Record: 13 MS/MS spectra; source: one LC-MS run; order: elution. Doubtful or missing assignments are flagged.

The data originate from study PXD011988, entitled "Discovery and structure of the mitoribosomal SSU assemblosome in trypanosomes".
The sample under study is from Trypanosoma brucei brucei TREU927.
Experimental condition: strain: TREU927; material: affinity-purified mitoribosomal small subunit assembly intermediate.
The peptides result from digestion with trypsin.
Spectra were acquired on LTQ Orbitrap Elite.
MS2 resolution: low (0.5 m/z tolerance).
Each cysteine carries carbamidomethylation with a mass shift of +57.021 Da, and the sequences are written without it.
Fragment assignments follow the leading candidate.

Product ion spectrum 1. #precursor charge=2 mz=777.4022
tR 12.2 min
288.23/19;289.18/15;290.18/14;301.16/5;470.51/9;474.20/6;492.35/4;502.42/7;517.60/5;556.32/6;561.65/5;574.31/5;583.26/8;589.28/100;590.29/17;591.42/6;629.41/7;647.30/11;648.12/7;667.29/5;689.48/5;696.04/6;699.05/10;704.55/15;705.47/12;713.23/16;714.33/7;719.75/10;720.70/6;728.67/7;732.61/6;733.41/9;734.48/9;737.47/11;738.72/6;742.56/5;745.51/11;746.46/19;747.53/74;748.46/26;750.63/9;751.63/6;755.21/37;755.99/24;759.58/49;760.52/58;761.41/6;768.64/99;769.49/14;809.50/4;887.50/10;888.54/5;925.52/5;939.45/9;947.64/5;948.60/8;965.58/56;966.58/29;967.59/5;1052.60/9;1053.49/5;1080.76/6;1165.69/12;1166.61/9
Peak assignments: 502.42 y4, 809.50 y7 +GHL, 965.58 y9 +GV, 1080.76 y10 +N[+0.9840], 474.20 b4, 589.28 b5 +N[+0.9840], 745.51 b7 +GV, 939.45 b9 +GH, 470.51 b9^2, 1052.60 b10 +L, 1165.69 b11 +L, 704.55 b13^2 +QN, 947.64 y9-H2O, 948.60 y9-NH3, 629.41 b6-NH3, 768.64 precursor-H2O^2, 590.29 b5 iso1, 966.58 y9 iso1, 1053.49 b10 iso1, 1166.61 b11 iso1
Interpretation: RSTEN[+0.9840]GVGHLLQNK
Certainty: 99%
Theoretical neutral mass: 1552.7958 Da; Share of listed intensity explained: 42%; Backbone bonds with an ion: 7 of 13; Precursor neutral mass: 1552.790 Da

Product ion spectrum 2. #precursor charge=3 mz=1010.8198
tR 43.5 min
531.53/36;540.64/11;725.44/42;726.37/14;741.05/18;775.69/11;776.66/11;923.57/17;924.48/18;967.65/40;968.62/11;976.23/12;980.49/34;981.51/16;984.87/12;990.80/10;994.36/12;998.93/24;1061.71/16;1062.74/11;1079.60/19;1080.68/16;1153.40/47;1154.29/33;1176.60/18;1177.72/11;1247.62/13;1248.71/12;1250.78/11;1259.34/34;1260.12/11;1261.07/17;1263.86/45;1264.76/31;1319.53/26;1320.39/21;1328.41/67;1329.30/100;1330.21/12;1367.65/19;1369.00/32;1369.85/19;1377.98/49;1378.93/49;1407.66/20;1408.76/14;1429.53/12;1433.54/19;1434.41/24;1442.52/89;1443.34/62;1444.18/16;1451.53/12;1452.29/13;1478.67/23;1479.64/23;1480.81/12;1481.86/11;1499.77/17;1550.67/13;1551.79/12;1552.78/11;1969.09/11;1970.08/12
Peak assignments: 531.53 y9^2, 1176.60 y10 +D, 1247.62 y11 +A, 1407.66 y12 +C, 1478.67 y13 +A, 775.69 y14^2 +A, 1153.40 y22^2, 1259.34 y24^2 +PD, 967.65 y27^3 +NIR, 725.44 b6, 923.57 b8 +VV, 980.49 b9 +G, 1079.60 b10 +V, 540.64 b10^2, 1367.65 b13 +GCA, 741.05 b14^2 +L, 1969.09 b19, 984.87 b19^2, 1263.86 b24^2, 1328.41 b25^2 +E, 1377.98 b26^2 +V, 1442.52 b27^2 +E, 976.23 y18^2 or b19-H2O^2, 726.37 b6 iso1, 981.51 b9 iso1, 1080.68 b10 iso1, 1177.72 y10 iso1, 1248.71 y11 iso1, 1408.76 y12 iso1, 1479.64 y13 iso1, 1970.08 b19 iso1
Interpretation: ENIRPDVVGVGCALAACADANRSEEVEK isolated at M+1
Certainty: 80%
Not ruled out: ENIRPDVVGVGCALAACADAN[+0.9840]RSEEVEK (15%)
Deamidation and a 13C precursor both add about 1 Da.
Precursor neutral mass: 3029.438 Da (M+1 peak)

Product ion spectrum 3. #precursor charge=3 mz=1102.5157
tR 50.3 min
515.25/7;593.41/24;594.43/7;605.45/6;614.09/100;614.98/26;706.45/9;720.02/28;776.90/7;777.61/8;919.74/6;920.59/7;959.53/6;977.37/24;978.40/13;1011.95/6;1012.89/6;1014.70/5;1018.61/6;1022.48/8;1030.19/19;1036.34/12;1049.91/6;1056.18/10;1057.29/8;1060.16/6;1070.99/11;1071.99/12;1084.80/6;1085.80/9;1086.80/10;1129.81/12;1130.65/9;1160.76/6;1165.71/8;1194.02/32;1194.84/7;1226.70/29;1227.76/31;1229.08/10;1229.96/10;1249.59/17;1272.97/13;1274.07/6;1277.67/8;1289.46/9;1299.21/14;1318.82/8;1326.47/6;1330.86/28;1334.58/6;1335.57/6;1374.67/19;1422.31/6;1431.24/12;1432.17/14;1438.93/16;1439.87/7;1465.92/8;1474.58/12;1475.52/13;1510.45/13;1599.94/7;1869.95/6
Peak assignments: 593.41 y5, 706.45 y6 +L, 1226.70 y10, 614.09 y10^2, 1438.93 y12 +PD, 720.02 y12^2, 919.74 y16^2, 1012.89 y18^2 +AN[+0.9840], 1056.18 y19^2 +S, 1194.02 y22^2 +GAF, 1229.08 y23^2 +A, 1272.97 y24^2 +S, 920.59 b10, 1014.70 y8-H2O, 959.53 b11-H2O, 1335.57 b15-H2O, 977.37 b11 or y17^2, 1129.81 y20^2 or y9, 1474.58 y28^2 or b29^2, 594.43 y5 iso1, 1439.87 y12 iso1
Interpretation: ISSASNSDSAGAFSAN[+0.9840]GTQLPDPPYYLPHSPR
Certainty: 75%
Not ruled out: ISSASNSDSAGAFSANGTQ[+0.9840]LPDPPYYLPHSPR (5%)
Too few site-determining ions to place the modification firmly.
Precursor neutral mass: 3304.525 Da

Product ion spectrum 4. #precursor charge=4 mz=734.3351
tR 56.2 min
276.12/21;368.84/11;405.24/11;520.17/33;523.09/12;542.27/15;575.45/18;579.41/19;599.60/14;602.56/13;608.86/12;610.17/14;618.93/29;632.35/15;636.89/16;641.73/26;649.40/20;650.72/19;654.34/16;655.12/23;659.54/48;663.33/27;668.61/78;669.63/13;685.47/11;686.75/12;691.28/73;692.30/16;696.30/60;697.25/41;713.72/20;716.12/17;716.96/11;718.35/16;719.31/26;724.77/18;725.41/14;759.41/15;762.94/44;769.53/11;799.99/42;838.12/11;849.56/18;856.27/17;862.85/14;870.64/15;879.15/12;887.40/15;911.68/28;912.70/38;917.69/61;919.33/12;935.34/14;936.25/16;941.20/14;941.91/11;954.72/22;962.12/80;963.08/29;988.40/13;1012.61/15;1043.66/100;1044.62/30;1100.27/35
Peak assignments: nothing assigned
Interpretation: no peptide assigned
Precursor neutral mass: 2933.311 Da

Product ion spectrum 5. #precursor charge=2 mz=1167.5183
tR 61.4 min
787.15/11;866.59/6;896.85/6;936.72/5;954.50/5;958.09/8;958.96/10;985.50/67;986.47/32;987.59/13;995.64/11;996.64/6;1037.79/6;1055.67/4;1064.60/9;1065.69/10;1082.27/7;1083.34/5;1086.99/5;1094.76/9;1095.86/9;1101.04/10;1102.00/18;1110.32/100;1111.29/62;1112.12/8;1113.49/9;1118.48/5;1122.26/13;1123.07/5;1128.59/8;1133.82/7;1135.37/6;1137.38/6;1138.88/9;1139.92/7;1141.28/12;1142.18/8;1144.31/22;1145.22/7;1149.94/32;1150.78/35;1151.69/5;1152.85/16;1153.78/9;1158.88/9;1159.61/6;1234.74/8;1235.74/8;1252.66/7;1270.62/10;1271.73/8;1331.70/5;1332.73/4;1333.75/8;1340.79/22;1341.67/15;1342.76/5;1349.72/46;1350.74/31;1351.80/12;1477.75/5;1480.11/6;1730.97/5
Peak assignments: nothing assigned
Interpretation: unassigned
Precursor neutral mass: 2333.022 Da

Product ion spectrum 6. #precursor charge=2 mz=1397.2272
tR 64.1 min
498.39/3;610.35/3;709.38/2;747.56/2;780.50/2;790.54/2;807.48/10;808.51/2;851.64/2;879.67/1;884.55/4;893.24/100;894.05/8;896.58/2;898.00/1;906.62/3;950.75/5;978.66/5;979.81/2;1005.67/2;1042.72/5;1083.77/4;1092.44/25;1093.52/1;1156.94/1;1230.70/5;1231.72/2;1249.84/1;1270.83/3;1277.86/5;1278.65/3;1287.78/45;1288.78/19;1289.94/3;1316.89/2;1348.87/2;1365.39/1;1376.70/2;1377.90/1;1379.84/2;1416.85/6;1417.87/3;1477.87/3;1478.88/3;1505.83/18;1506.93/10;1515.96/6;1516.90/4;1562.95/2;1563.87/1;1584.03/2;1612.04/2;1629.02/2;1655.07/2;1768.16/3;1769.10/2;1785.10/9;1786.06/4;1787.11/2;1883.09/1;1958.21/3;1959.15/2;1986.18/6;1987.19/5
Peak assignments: 807.48 y6, 906.62 y7 +V, 1005.67 y8 +V, 1230.70 y10 +PQ, 1287.78 y11 +G, 1416.85 y12 +E, 1515.96 y13 +V, 1785.10 y15 +IR, 893.24 y15^2, 950.75 y16^2 +D, 1042.72 y18^2 +PS, 1092.44 y19^2 +V, 610.35 b5, 1277.86 b11, 1505.83 b13 +VE, 1562.95 b14 +G, 1986.18 b18, 790.54 y6-NH3, 1270.83 y11-NH3, 1655.07 y14-NH3, 1768.16 y15-NH3, 1477.87 a13, 1958.21 a18, 808.51 y6 iso1, 1231.72 y10 iso1, 1288.78 y11 iso1, 1417.87 y12 iso1, 1506.93 b13 iso1, 1516.90 y13 iso1, 1563.87 b14 iso1, 1769.10 y15-NH3 iso1, 1786.06 y15 iso1
Interpretation: YFVAEVPSDIRVEGPQVVPLQYMR isolated at M+1
Certainty: 98%
Theoretical neutral mass: 2791.4367 Da; Share of listed intensity explained: 81%; Backbone bonds with an ion: 11 of 23; Precursor neutral mass: 2792.440 Da (M+1 peak)

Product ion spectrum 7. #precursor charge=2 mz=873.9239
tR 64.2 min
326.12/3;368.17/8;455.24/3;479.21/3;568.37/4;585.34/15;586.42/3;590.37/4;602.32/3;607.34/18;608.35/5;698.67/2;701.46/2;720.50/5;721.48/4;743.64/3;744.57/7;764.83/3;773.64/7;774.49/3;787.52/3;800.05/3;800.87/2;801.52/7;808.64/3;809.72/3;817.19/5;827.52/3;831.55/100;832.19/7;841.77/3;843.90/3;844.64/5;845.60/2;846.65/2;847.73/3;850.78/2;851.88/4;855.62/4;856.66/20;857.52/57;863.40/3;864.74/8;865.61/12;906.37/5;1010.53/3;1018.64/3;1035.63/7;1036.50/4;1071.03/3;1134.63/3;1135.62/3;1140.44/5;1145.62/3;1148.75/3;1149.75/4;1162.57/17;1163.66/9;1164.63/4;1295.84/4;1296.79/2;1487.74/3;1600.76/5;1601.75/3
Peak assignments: 585.34 y5, 1035.63 y8 +E[+21.9819]WI, 1148.75 y9 +I, 1295.84 y10 +F, 863.40 b7, 1162.57 b9 +WI, 1487.74 b12 +PNN, 1600.76 b13 +I, 568.37 y5-NH3, 1145.62 b9-NH3, 586.42 y5 iso1, 1036.50 y8 iso1, 1163.66 b9 iso1, 1296.79 y10 iso1, 1601.75 b13 iso1
Interpretation: NSSYFIEWIPNNIK plus a sodium ion in place of a proton (+21.982 Da), site not determined
Certainty: 90%
Precursor neutral mass: 1745.833 Da

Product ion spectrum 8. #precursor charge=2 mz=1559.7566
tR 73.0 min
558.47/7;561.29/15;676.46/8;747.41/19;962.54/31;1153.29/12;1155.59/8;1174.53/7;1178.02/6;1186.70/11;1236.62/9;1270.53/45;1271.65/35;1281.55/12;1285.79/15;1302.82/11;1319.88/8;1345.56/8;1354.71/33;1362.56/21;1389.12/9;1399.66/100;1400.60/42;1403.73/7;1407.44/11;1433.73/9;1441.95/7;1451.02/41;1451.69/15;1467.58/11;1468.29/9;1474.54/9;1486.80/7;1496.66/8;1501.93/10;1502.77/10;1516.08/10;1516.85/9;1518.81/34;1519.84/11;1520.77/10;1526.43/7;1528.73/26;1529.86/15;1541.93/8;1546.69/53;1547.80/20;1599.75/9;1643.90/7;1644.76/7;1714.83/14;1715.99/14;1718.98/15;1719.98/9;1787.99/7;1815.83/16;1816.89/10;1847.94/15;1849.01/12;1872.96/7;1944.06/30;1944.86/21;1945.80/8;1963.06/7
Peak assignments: 561.29 y5, 676.46 y6 +D, 747.41 y7 +A, 962.54 y9 +SQ, 1174.53 y11 +LV, 1302.82 y12 +Q, 1403.73 y13 +T, 1718.98 y16 +FPA, 1847.94 y17 +E, 1963.06 y18 +D, 1467.58 y25^2, 1516.08 y26^2 +P, 558.47 b5, 1155.59 b9, 1270.53 b10 +D, 1399.66 b11 +E, 1546.69 b12 +F, 1643.90 b13 +P, 1714.83 b14 +A, 1815.83 b15 +T, 1944.06 b16 +Q, 1451.02 b25^2, 1528.73 b12-H2O, 1518.81 a12, 1787.99 a15, 1271.65 b10 iso1, 1400.60 b11 iso1, 1529.86 b12-H2O iso1, 1547.80 b12 iso1, 1644.76 b13 iso1, 1715.99 b14 iso1, 1719.98 y16 iso1, 1816.89 b15 iso1, 1849.01 y17 iso1, 1944.86 b16 iso1
Interpretation: SPPLYMYFRDEFPATQLVSQADVEDAK isolated at M+1
Certainty: 99%
Theoretical neutral mass: 3116.4801 Da; Share of listed intensity explained: 70%; Backbone bonds with an ion: 16 of 26; Precursor neutral mass: 3117.499 Da (M+1 peak)

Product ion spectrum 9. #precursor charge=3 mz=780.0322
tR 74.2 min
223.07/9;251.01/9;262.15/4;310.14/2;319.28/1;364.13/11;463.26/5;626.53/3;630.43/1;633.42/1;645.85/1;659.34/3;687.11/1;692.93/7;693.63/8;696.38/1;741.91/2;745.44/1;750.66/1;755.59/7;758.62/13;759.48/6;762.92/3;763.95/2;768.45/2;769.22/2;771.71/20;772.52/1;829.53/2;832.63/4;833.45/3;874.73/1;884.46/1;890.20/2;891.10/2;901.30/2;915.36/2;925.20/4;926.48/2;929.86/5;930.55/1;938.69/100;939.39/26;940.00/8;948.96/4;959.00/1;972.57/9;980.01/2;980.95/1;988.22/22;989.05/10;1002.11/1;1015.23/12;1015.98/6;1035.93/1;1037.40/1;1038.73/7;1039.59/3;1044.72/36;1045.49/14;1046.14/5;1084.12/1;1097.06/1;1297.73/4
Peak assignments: nothing assigned
Interpretation: no peptide assigned
Precursor neutral mass: 2337.075 Da

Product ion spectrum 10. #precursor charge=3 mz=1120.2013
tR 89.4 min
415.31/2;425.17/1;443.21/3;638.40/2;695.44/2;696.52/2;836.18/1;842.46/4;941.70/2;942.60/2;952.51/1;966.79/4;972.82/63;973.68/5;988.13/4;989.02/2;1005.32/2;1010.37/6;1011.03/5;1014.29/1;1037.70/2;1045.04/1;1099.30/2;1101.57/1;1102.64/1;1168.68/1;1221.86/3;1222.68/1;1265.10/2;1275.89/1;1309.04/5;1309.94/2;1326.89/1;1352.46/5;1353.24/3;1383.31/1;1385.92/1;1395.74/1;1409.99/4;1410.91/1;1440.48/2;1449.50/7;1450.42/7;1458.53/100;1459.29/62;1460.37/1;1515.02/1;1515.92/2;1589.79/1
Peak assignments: 695.44 y7, 842.46 y8 +F, 941.70 y9 +V, 1221.86 y22^2, 1352.46 y25^2 +SSS, 1409.99 y26^2 +N[+0.9840], 1458.53 y27^2 +P, 972.82 y27^3, 1010.37 y28^3 +L, 443.21 b4, 1037.70 y10-NH3, 942.60 y9 iso1
Interpretation: ESLLPN[+0.9840]SSSPFAYVEDYMGTNLVFGSPVHAK isolated at M+1
Certainty: 90%
Theoretical neutral mass: 3356.5911 Da; Share of listed intensity explained: 58%; Backbone bonds with an ion: 8 of 30; Precursor neutral mass: 3357.582 Da (M+1 peak)

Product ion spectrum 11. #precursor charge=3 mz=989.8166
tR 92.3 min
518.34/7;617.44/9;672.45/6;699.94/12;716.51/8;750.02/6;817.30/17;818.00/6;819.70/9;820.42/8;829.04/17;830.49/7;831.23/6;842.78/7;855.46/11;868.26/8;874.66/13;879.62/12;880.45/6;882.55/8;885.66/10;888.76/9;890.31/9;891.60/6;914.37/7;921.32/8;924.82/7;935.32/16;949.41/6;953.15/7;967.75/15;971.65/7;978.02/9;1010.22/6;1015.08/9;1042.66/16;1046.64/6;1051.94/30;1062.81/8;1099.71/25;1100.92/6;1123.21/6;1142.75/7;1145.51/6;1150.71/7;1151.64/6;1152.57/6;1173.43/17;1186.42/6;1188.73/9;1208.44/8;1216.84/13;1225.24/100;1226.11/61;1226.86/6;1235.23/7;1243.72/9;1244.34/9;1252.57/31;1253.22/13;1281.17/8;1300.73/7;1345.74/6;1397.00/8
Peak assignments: 617.44 y5, 716.51 y6 +V, 879.62 y7 +Y, 1042.66 y8 +Y, 1099.71 y9 +G, 1051.94 y18^2, 1173.43 y21^2 +GSV, 1216.84 y22^2 +S, 1252.57 y23^2 +A, 1300.73 b13, 829.04 b16^2 +LDQ, 885.66 b17^2 +L, 935.32 b18^2 +V, 518.34 b5-H2O, 880.45 y7 iso1
Interpretation: DYSVASGSVDTPVLDQLVGYYVNIQSR, carrying a sodium ion in place of a proton (+21.982 Da) at an undetermined site
Certainty: 40%
Precursor neutral mass: 2966.428 Da

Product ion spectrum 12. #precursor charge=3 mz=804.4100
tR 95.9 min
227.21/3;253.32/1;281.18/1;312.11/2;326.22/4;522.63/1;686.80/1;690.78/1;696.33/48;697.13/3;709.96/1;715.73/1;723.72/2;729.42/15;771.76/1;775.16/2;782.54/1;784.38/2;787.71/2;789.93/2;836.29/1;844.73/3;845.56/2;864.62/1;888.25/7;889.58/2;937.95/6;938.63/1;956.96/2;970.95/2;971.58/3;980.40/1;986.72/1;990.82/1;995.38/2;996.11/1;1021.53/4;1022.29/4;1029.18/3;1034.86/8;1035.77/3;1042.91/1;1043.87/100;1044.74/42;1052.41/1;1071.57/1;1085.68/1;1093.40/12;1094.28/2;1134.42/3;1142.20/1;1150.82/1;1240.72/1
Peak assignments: 844.73 y15^2, 888.25 y16^2 +S, 937.95 y17^2 +V, 1043.87 y19^2 +PD, 1093.40 y20^2 +V, 227.21 b2 +LL, 326.22 b3 +V, 1021.53 b10, 729.42 b14^2
Interpretation: LLVPDVSPLSPTAESLLSMFEK and a potassium ion in place of a proton (+37.956 Da), position not fixed by the fragments
Certainty: 40%
Precursor neutral mass: 2410.208 Da

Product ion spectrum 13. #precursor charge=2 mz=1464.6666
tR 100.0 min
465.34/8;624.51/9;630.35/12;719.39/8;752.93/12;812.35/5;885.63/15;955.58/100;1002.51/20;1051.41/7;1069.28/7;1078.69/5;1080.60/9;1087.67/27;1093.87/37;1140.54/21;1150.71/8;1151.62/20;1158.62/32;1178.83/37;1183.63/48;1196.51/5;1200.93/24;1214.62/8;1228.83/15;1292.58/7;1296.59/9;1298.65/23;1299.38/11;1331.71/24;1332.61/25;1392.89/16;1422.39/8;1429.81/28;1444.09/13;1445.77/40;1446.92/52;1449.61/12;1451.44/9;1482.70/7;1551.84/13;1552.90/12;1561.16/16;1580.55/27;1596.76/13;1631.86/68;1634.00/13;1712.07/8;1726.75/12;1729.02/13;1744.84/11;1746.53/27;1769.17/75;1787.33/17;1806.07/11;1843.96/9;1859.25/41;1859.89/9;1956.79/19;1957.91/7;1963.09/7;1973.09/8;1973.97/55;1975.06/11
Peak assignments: 955.58 y10, 1331.71 y13 +MNM, 1445.77 y14 +N, 1631.86 y15 +W, 1744.84 y16 +I, 1183.63 b9, 1296.59 b10 +I, 1482.70 b11 +W, 1596.76 b12 +N, 1051.41 b8-H2O
Interpretation: MAFEWCLMNIWNMNMPGELNIGAGK isolated at M+1
Certainty: 90%
Theoretical neutral mass: 2926.3097 Da; Share of listed intensity explained: 25%; Backbone bonds with an ion: 5 of 24; Precursor neutral mass: 2927.319 Da (M+1 peak)